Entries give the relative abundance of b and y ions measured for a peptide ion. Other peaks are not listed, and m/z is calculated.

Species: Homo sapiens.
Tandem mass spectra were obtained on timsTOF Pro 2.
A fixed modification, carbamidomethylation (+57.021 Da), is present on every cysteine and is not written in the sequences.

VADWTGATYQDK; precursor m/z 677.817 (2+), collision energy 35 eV
m/z: 286.140, height: 206, ion: b3;
m/z: 390.198, height: 384, ion: y3;
m/z: 472.219, height: 455, ion: b4;
m/z: 553.262, height: 464, ion: y4;
m/z: 573.267, height: 427, ion: b5;
m/z: 630.288, height: 301, ion: b6;
m/z: 654.309, height: 221, ion: y5;
m/z: 701.325, height: 344, ion: b7;
m/z: 725.346, height: 320, ion: y6;
m/z: 782.368, height: 390, ion: y7;
m/z: 883.416, height: 999, ion: y8;
m/z: 965.436, height: 427, ion: b9;
m/z: 1069.495, height: 206, ion: y9;
m/z: 1184.522, height: 390, ion: y10;
m/z: 1255.559, height: 37, ion: y11

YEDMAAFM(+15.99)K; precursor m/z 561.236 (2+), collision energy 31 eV
m/z: 293.113, height: 441, ion: b2;
m/z: 408.140, height: 999, ion: b3;
m/z: 441.217, height: 805, ion: y3;
m/z: 512.254, height: 800, ion: y4;
m/z: 583.291, height: 412, ion: y5;
m/z: 714.331, height: 393, ion: y6;
m/z: 829.358, height: 897, ion: y7;
m/z: 958.401, height: 815, ion: y8

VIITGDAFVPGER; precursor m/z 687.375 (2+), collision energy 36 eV
m/z: 213.160, height: 315, ion: b2;
m/z: 304.162, height: 201, ion: y2;
m/z: 326.244, height: 372, ion: b3;
m/z: 427.292, height: 284, ion: b4;
m/z: 458.236, height: 999, ion: y4;
m/z: 557.304, height: 358, ion: y5;
m/z: 670.377, height: 397, ion: b7;
m/z: 704.373, height: 463, ion: y6;
m/z: 775.410, height: 270, ion: y7;
m/z: 817.445, height: 221, ion: b8;
m/z: 890.437, height: 196, ion: y8;
m/z: 916.514, height: 290, ion: b9;
m/z: 947.458, height: 295, ion: y9;
m/z: 1048.506, height: 68, ion: y10;
m/z: 1161.590, height: 159, ion: y11;
m/z: 1274.674, height: 179, ion: y12

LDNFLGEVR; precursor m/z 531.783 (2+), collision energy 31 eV
m/z: 229.118, height: 410, ion: b2;
m/z: 274.187, height: 663, ion: y2;
m/z: 343.161, height: 470, ion: b3;
m/z: 460.251, height: 465, ion: y4;
m/z: 490.230, height: 534, ion: b4;
m/z: 573.336, height: 806, ion: y5;
m/z: 720.404, height: 999, ion: y6;
m/z: 834.447, height: 781, ion: y7;
m/z: 949.474, height: 752, ion: y8

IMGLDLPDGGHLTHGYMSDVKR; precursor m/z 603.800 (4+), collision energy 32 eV
m/z: 302.153, height: 409, ion: b3;
m/z: 368.195, height: 702, ion: y6^2+;
m/z: 402.282, height: 308, ion: y3;
m/z: 449.726, height: 847, ion: y7^2+;
m/z: 517.309, height: 327, ion: y4;
m/z: 546.766, height: 572, ion: y9^2+;
m/z: 604.341, height: 382, ion: y5;
m/z: 735.382, height: 531, ion: y6;
m/z: 779.383, height: 100, ion: y14^2+;
m/z: 836.897, height: 401, ion: y15^2+;
m/z: 885.423, height: 999, ion: y16^2+;
m/z: 941.965, height: 245, ion: y17^2+;
m/z: 955.467, height: 364, ion: y8;
m/z: 999.479, height: 375, ion: y18^2+;
m/z: 1056.021, height: 74, ion: y19^2+;
m/z: 1084.531, height: 431, ion: y20^2+;
m/z: 1092.526, height: 305, ion: y9;
m/z: 1193.573, height: 457, ion: y10;
m/z: 1306.657, height: 446, ion: y11

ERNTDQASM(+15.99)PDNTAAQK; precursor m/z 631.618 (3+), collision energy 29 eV
m/z: 616.269, height: 763, ion: b5;
m/z: 744.327, height: 749, ion: b6;
m/z: 844.416, height: 892, ion: y8;
m/z: 902.396, height: 571, ion: b8;
m/z: 991.451, height: 642, ion: y9;
m/z: 1049.432, height: 999, ion: b9

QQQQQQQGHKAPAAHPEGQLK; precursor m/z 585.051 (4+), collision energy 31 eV
m/z: 257.124, height: 528, ion: b2;
m/z: 336.190, height: 437, ion: y6^2+;
m/z: 574.320, height: 331, ion: y5;
m/z: 671.372, height: 399, ion: y6;
m/z: 720.889, height: 240, ion: y14^2+;
m/z: 848.948, height: 999, ion: y16^2+;
m/z: 1047.558, height: 269, ion: y10

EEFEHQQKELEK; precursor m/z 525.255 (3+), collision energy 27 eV
m/z: 276.155, height: 189, ion: y2;
m/z: 389.239, height: 95, ion: y3;
m/z: 518.282, height: 409, ion: y4;
m/z: 520.280, height: 365, ion: y8^2+;
m/z: 584.801, height: 442, ion: y9^2+;
m/z: 646.377, height: 81, ion: y5;
m/z: 658.336, height: 999, ion: y10^2+;
m/z: 672.262, height: 203, ion: b5;
m/z: 722.857, height: 250, ion: y11^2+;
m/z: 774.436, height: 532, ion: y6;
m/z: 800.321, height: 437, ion: b6;
m/z: 902.494, height: 142, ion: y7